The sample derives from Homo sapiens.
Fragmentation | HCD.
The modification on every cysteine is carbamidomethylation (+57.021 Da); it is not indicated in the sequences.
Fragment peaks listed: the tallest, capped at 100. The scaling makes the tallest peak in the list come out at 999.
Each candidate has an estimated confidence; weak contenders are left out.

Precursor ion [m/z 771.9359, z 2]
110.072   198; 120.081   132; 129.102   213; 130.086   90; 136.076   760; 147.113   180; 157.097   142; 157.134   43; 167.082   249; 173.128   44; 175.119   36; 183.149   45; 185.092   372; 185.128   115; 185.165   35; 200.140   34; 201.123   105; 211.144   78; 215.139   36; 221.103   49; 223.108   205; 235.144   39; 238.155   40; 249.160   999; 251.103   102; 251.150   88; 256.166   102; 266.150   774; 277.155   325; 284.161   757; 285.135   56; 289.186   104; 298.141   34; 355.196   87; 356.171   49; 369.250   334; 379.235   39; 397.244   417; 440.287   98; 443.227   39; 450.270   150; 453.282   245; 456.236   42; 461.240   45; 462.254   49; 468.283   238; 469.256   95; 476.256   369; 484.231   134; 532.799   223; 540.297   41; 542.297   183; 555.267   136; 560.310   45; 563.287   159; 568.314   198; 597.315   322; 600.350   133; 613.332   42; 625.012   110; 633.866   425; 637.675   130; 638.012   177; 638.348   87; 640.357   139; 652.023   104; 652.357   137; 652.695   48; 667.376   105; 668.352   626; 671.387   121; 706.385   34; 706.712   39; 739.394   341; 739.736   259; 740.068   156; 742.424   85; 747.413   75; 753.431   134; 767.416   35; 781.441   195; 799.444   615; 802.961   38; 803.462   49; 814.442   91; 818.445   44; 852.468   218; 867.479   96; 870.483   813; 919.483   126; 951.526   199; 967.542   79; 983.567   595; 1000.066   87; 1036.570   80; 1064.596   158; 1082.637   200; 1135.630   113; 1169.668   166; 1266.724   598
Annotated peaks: 453.282 = y4, 600.350 = y5 +F, 671.387 = y6 +A, 742.424 = y7 +A, 799.444 = y8 +G, 870.483 = y9 +A, 983.567 = y10 +I, 1082.637 = y11 +V, 1169.668 = y12 +S, 1266.724 = y13 +P, 633.866 = y13(2+), 277.155 = b2 +YL, 461.240 = b4 +PS, 560.310 = b5 +V, 706.385 = b14(2+), 185.128 = y2-H2O, 443.227 = b4-H2O, 542.297 = b5-H2O, 249.160 = a2, 266.150 = PSV-H2O internal, 284.161 = PSV internal, 356.171 = AFH internal, 397.244 = LPSV internal, 468.283 = PSVIA internal, 469.256 = AFHL internal, 110.072 = Imm-H, 120.081 = Imm-F, 136.076 = Imm-Y
Putative IDs:
1) YLPSVIAGAAFHLAL	very high
Formula: C75H115N17O18; Precursor mass error: -2.2 ppm; Source protein: Cyclin-A2 (CCNA2, P20248); Residues: 350-364; Species: Homo sapiens; Neutral mass: 1541.857 Da; Residues the ladder does not order: Y1-L2, H12-A14